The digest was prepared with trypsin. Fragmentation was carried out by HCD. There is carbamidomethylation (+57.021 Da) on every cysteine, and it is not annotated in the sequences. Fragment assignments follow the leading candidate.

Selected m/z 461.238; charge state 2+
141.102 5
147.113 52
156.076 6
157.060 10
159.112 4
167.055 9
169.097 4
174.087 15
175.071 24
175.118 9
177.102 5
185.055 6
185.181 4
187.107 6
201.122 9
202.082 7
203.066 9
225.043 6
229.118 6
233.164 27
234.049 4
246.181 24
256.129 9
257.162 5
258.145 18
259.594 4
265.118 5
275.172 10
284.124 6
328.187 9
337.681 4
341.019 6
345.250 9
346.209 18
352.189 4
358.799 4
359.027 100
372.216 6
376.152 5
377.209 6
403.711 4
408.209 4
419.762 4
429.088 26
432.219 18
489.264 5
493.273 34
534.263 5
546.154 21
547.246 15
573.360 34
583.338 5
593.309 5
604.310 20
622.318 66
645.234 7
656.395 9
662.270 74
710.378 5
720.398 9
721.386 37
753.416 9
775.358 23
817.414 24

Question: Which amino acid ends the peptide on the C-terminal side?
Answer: It is lysine (K).

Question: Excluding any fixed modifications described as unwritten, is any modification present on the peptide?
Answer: Yes, the peptide bears oxidation on M3.

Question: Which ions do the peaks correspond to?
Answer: 147.113 y1, 174.087 a2, 185.055 b2-NH3, 202.082 b2, 246.181 y2, 345.250 y3, 352.189 y6-NH3²⁺, 573.360 y5, 656.395 y6-CH4SO, 720.398 y6, 775.358 b7

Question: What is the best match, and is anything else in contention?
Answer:
#1 NSM[Oxidation]LDVVK	0.95
Likely interfering peptide: DSVEFAQK [z=2] - 203.066 b2, 275.172 y2, 346.209 y3, 493.273 y4, 622.318 y5, 721.386 y6